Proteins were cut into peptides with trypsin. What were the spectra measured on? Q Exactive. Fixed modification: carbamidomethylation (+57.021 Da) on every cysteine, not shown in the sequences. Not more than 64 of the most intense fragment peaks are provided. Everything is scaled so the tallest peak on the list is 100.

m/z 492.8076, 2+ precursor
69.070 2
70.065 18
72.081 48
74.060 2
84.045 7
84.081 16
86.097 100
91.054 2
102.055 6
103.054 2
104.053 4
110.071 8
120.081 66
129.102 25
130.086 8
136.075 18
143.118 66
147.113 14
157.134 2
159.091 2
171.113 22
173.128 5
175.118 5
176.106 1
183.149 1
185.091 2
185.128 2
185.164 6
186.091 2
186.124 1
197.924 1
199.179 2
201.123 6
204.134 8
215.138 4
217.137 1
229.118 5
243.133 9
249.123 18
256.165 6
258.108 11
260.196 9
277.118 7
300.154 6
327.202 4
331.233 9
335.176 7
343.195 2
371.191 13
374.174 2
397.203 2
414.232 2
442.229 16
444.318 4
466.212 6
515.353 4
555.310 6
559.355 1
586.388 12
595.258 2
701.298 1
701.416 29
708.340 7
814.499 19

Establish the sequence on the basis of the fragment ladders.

Precursor neutral mass is 983.601 Da (m/z 492.8076, charge state 2+).

y series (read from the C-terminus; start 19.018, water plus a proton):
y1 147.113: +128.095 = K
y2 260.196: +113.083 = L/I
y3 331.233: +71.037 = A
y4 444.318: +113.085 = L/I
y5 515.353: +71.035 = A
y6 586.388: +71.035 = A
y7 701.416: +115.028 = D
y8 814.499: +113.083 = L/I
Difference between MH+ and the last y ion: 170.11 = a gap that fits A + V, or G + L/I (order open)

Combined: [170.11]LDAALALK. These steps give only the mass of each gap. L = Leu or Ile.

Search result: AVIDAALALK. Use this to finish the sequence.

170.11 = AV (calculated 170.106)
Its calculated mass is 983.602 Da, and the precursor gives 983.601.

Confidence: 0.99
Peak annotations: 86.10 (immonium L/I) | 143.12 (a2) | 72.08 (immonium V) | 701.42 (y7) | 129.10 (y1-H2O) | 171.11 (b2) | 814.50 (y8) | 84.08 (immonium K-NH3) | 147.11 (y1) | 371.19 (int. IDAA) | 586.39 (y6) | 258.11 (int. DAA) | 260.20 (y2) | 331.23 (y3) | 130.09 (y1-NH3) | 300.15 (int. IDA) | 256.17 (int. AAL) | 201.12 (int. ID-CO) | 229.12 (int. ID) | 327.20 (int. AALA) | 515.35 (y5) | 444.32 (y4) | 185.13 (int. AL) | 157.13 (int. AL-CO)